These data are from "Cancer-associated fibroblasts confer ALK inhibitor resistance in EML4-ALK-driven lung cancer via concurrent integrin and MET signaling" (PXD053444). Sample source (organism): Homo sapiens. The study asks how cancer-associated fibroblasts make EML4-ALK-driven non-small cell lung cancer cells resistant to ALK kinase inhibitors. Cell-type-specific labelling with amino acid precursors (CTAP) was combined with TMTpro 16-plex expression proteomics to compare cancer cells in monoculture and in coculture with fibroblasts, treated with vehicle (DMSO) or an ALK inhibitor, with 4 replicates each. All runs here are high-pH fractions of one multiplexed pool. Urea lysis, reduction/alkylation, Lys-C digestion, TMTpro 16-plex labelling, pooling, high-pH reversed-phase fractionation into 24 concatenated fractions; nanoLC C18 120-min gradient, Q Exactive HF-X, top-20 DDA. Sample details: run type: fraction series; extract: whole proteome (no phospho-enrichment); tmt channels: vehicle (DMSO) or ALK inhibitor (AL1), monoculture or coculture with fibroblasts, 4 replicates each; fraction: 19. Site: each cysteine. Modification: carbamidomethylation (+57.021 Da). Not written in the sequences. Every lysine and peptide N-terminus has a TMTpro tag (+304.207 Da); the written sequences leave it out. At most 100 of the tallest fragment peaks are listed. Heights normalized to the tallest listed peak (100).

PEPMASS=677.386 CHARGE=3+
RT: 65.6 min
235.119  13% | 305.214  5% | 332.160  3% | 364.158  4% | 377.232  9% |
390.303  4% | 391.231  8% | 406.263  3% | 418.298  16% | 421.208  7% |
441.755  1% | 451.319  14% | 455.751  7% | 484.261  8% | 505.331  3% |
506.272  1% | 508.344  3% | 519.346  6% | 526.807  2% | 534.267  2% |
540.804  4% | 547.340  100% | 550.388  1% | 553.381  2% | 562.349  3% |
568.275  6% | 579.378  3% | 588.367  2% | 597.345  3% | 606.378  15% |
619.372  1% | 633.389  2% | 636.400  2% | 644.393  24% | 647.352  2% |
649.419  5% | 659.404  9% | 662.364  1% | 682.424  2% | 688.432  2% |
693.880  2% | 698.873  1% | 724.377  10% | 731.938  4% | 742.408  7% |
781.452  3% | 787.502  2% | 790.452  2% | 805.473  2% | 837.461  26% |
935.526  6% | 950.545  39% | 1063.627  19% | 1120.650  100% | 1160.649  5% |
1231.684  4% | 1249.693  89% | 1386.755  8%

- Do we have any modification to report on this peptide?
  None to report.

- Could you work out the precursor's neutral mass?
  2029.136 Da, i.e. (m/z − 1.00728) × 3.

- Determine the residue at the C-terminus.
  Alanine [A].

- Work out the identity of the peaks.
  421.208 (y4), 568.275 (y5), 724.377 (y6), 837.461 (y7), 950.545 (y8), 1063.627 (y9), 1120.650 (y10), 1249.693 (y11), 1386.755 (y12), 693.880 (y12 2+), 742.408 (y13 2+), 418.298 (b1), 547.340 (b2), 644.393 (b3), 781.452 (b4), 391.231 (b4 2+), 455.751 (b5 2+), 484.261 (b6 2+), 540.804 (b7 2+), 597.345 (b8 2+), 731.938 (b10 2+), 805.473 (b11 2+), 935.526 (b13 2+), 1231.684 (y11-H2O), 390.303 (a1), 519.346 (a2), 235.119 (int. PH), 332.160 (int. PYA), 534.267 (int. PHEGL), 647.352 (int. PHEGLL), 305.214 (cleaved tag)

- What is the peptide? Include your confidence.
  LEPHEGLLLRFPYAA
How sure: firm, 99%

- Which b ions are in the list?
  b1, b2, b3, b4, b5, b6, b7, b8, b10, b11 and b13.